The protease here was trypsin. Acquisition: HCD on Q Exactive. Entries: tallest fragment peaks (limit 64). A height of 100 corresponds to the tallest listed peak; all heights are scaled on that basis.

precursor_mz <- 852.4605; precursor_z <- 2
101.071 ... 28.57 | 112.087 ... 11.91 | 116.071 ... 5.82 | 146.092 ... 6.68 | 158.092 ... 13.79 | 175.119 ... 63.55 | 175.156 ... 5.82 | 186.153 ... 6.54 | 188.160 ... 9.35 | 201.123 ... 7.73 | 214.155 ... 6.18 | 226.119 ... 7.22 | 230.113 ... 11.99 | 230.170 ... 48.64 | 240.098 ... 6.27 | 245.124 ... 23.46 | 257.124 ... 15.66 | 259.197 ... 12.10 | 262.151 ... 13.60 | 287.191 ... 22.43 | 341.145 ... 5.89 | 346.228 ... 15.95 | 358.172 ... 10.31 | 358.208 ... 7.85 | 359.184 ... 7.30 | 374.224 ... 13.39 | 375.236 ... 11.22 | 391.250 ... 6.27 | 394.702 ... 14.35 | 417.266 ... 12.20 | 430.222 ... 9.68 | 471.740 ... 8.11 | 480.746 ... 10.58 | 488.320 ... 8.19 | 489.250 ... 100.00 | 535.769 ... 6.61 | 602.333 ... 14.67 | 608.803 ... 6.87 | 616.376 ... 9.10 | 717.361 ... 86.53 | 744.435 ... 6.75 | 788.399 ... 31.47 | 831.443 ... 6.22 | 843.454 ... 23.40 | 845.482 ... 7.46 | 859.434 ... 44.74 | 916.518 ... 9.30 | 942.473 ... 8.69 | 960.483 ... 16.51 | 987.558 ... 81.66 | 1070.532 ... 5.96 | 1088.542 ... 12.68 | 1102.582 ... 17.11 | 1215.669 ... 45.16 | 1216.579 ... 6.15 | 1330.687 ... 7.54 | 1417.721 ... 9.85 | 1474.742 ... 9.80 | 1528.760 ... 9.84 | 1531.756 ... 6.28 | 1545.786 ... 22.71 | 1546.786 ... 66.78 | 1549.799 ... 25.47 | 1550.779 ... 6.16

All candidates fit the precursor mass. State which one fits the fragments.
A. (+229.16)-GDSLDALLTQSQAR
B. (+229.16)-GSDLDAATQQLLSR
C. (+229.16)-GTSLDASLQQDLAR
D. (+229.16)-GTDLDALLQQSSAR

Choice B, (+229.16)-GSDLDAATQQLLSR.

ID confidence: 99%
Peaks accounted for: 489.250 is b3+ | 717.361 is b5+ | 987.558 is y9+ | 175.119 is y1+ | 230.170 is intact tag | 1215.669 is y11+ | 859.434 is b7+ | 788.399 is b6+ | 101.071 is imm Q | 245.124 is y2-NH3+ | 843.454 is p-H2O++ | 287.191 is b1+ | 1102.582 is y10+ | 960.483 is b8+ | 346.228 is a2+ | 257.124 is int(QQ) | 602.333 is b4+ | 158.092 is y1-NH3+ | 262.151 is y2+ | 374.224 is b2+ | 1088.542 is b9+ | 259.197 is a1+ | 230.113 is int(TQ) | 112.087 is imm R-NH3 | 375.236 is y3+ | 358.172 is int(TQQ) | 1417.721 is y13+ | 916.518 is y8+ | 616.376 is y5+ | 942.473 is b8-H2O+ | 488.320 is y4+ | 358.208 is y3-NH3+ | 201.123 is int(LS) | 1330.687 is y12+ | 845.482 is y7+ | 744.435 is y6+ | 831.443 is a7+ | 1070.532 is b9-H2O+